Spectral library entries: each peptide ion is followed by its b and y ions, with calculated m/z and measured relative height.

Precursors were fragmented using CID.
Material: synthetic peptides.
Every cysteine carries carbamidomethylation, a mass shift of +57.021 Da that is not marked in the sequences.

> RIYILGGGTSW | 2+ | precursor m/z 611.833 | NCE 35
205.097	250	y_1
270.192	30	b_2
292.129	330	y_2
393.177	50	y_3
433.256	190	b_3
450.198	60	y_4
466.272	50	b_9²⁺
507.220	120	y_5
509.788	110	b_10²⁺
546.340	579	b_4
564.241	769	y_6
659.424	999	b_5
677.325	490	y_7
716.445	180	b_6
773.467	140	b_7
790.409	170	y_8
830.488	130	b_8
931.536	509	b_9
953.473	50	y_9
1018.568	869	b_10

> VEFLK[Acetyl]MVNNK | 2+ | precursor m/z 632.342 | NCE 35
229.118	190	b_2
261.156	130	y_2
375.199	629	y_3
376.187	290	b_3
388.210	20	y_6²⁺
444.752	20	y_7²⁺
474.267	310	y_4
489.271	150	b_4
518.286	999	y_8²⁺
582.808	60	y_9²⁺
605.308	659	y_5
659.376	410	b_5
775.413	589	y_6
790.417	330	b_6
888.497	270	y_7
889.485	789	b_7
1003.528	150	b_8
1035.566	609	y_8
1117.571	80	b_9
1164.608	20	y_9

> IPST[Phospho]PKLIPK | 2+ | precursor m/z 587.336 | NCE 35
211.144	70	b_2
244.166	440	y_2
298.176	40	b_3
299.718	20	y_5²⁺
348.244	20	y_6²⁺
357.250	80	y_3
409.215	40	b_7²⁺
438.751	50	y_7²⁺
470.334	90	y_4
479.190	120	b_4
482.267	350	y_8²⁺
514.283	240	b_9²⁺
530.794	999	y_9²⁺
576.243	70	b_5
598.429	30	y_5
695.481	330	y_6
704.338	70	b_6
817.422	110	b_7
876.495	20	y_7
930.506	779	b_8
963.527	90	y_8
1027.559	40	b_9
1060.580	30	y_9

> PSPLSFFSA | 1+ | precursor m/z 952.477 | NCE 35
395.229	170	b_4
482.261	70	b_5
558.256	30	y_5
629.329	200	b_6
671.340	10	y_6
768.393	999	y_7
776.398	519	b_7
855.425	30	y_8
863.430	320	b_8

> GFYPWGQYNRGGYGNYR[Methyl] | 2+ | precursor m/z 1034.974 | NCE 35
352.198	50	y_2
368.160	40	b_3
465.213	50	b_4
466.241	50	y_3
478.738	40	y_8²⁺
523.262	110	y_4
535.760	30	y_9²⁺
617.292	50	y_10²⁺
635.294	10	b_10²⁺
651.293	50	b_5
663.804	40	b_11²⁺
681.321	120	y_11²⁺
686.326	80	y_5
692.315	70	b_12²⁺
708.314	50	b_6
709.832	120	y_12²⁺
743.347	210	y_6
773.847	20	b_13²⁺
800.369	629	y_7
802.871	40	y_13²⁺
836.373	569	b_7
851.398	999	y_14²⁺
859.379	40	b_15²⁺
932.929	330	y_15²⁺
940.911	100	b_16²⁺
956.470	80	y_8
999.436	160	b_8
1006.464	579	y_16²⁺
1070.513	40	y_9
1113.479	30	b_9
1233.576	50	y_10
1269.580	330	b_10
1326.601	90	b_11
1361.635	20	y_11
1383.623	140	b_12
1418.656	50	y_12
1546.686	130	b_13
1603.708	70	b_14
1604.735	60	y_13
1701.788	40	y_14
1717.751	120	b_15
1880.814	230	b_16

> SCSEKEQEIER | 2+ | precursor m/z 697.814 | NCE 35
248.070	110	b_2
304.162	110	y_2
335.102	60	b_3
417.246	260	y_3
464.145	80	b_4
466.246	110	y_7²⁺
530.767	80	y_8²⁺
546.288	230	y_4
574.283	589	y_9²⁺
592.240	40	b_5
610.759	30	b_10²⁺
654.298	300	y_10²⁺
674.347	639	y_5
721.282	160	b_6
803.389	999	y_6
849.341	70	b_7
931.484	649	y_7
978.383	150	b_8
1060.527	310	y_8
1091.467	70	b_9
1147.559	490	y_9
1220.510	130	b_10

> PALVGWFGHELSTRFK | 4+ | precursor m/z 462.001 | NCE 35
169.097	140	b_2
213.459	40	y_5³⁺
282.181	120	b_3
294.181	20	y_2
319.685	10	y_5²⁺
339.854	130	y_8³⁺
358.861	120	y_9³⁺
376.227	110	y_6²⁺
381.250	80	b_4
407.884	410	y_10³⁺
438.271	120	b_5
440.748	50	y_7²⁺
450.282	30	y_3
469.910	30	y_11³⁺
483.253	30	b_9²⁺
488.918	160	y_12³⁺
509.277	230	y_8²⁺
517.940	30	b_14³⁺
521.940	300	y_13³⁺
537.788	999	y_9²⁺
547.775	110	b_10²⁺
551.330	40	y_4
559.635	200	y_14³⁺
566.963	70	b_15³⁺
583.314	140	y_15³⁺
604.317	20	b_11²⁺
611.322	989	y_10²⁺
624.350	180	b_6
638.362	50	y_5
704.362	130	y_11²⁺
732.873	979	y_12²⁺
751.446	30	y_6
776.407	10	b_14²⁺
782.407	340	y_13²⁺
880.489	30	y_7

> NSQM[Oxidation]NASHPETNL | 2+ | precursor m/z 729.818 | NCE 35
246.145	50	y_2
330.141	60	b_3
347.193	60	y_3
355.677	30	y_6²⁺
443.677	50	b_8²⁺
477.176	150	b_4
492.204	10	b_9²⁺
556.725	140	b_10²⁺
565.251	20	y_10²⁺
573.288	529	y_5
591.219	100	b_5
607.249	80	b_11²⁺
629.280	350	y_11²⁺
662.256	190	b_6
664.270	999	b_12²⁺
672.796	230	y_12²⁺
710.347	140	y_6
749.288	30	b_7
797.379	340	y_7
868.416	230	y_8
886.347	519	b_8
982.459	230	y_9
983.400	90	b_9
1112.443	160	b_10
1129.494	210	y_10
1213.490	180	b_11
1257.553	20	y_11

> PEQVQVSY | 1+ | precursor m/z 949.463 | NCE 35
355.161	250	b_3
454.230	210	b_4
496.240	30	y_4
582.288	370	b_5
595.309	20	y_5
681.357	999	b_6
723.367	50	y_6
768.389	310	b_7

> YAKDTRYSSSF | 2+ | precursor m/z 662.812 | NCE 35
235.108	50	b_2
253.118	60	y_2
340.150	20	y_3
363.203	40	b_3
427.182	20	y_4
478.230	250	b_4
493.241	50	b_8²⁺
536.757	280	b_9²⁺
545.762	999	y_9²⁺
579.277	20	b_5
580.273	300	b_10²⁺
581.280	270	y_10²⁺
590.246	40	y_5
735.378	90	b_6
746.347	60	y_6
847.394	470	y_7
898.442	80	b_7
962.421	539	y_8
985.474	60	b_8
1072.506	50	b_9
1090.516	140	y_9
1159.538	20	b_10
1161.553	20	y_10

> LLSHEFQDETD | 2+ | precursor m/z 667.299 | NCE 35
227.175	30	b_2
235.092	250	y_2
364.135	30	y_3
428.222	10	b_7²⁺
451.266	30	b_4
479.162	90	y_4
485.735	160	b_8²⁺
510.699	10	y_8²⁺
550.256	170	b_9²⁺
554.215	60	y_9²⁺
580.309	140	b_5
600.780	999	b_10²⁺
607.221	180	y_5
610.757	90	y_10²⁺
727.377	140	b_6
754.289	60	y_6
855.436	380	b_7
883.332	40	y_7
970.463	170	b_8
1099.505	529	b_9
1107.422	80	y_9

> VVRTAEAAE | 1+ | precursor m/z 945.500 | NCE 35
355.245	90	b_3
456.293	60	b_4
490.214	20	y_5
527.330	100	b_5
591.262	30	y_6
656.373	999	b_6
727.410	260	b_7
747.363	90	y_7
798.447	599	b_8
846.432	30	y_8

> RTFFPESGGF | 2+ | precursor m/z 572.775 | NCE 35
166.086	50	y_1
223.108	100	y_2
280.129	60	y_3
367.161	150	y_4
405.224	100	b_3
490.235	200	b_9²⁺
496.204	20	y_5
552.293	999	b_4
593.257	869	y_6
649.346	30	b_5
740.325	90	y_7
778.388	240	b_6
865.420	160	b_7
887.393	20	y_8
922.442	160	b_8
979.463	260	b_9